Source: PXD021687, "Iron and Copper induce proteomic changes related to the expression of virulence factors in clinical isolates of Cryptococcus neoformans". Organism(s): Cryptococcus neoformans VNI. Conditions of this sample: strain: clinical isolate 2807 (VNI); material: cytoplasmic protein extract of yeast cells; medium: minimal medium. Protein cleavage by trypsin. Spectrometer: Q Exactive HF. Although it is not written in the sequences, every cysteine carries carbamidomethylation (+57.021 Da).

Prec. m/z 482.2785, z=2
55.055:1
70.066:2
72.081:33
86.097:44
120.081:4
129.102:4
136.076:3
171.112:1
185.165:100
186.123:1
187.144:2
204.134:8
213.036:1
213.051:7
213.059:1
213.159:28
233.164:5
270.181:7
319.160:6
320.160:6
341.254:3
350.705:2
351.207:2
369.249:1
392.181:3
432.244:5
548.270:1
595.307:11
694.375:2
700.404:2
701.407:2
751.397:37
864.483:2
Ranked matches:
1) VIGVYLDGK, 99%
Modified residues: none; Calculated mass: 962.5437 Da; Intensity explained: 91%; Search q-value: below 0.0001; Taxon: Cryptococcus neoformans; Measured neutral mass: 962.542 Da; Residues whose order the peaks leave open: G8-K9
Annotation: 185.17 a2 | 86.10 imm L/I | 751.40 y7 | 72.08 imm V | 213.16 b2 | 595.31 y5 | 204.13 y2 | 270.18 b3 | 319.16 y3 | 320.16 int. GVY | 432.24 y4 | 129.10 y1-18 | 136.08 imm Y | 341.25 a4 | 392.18 int. YLD | 694.38 y6 | 864.48 y8 | 171.11 int. IG | 369.25 b4 | 186.12 y2-18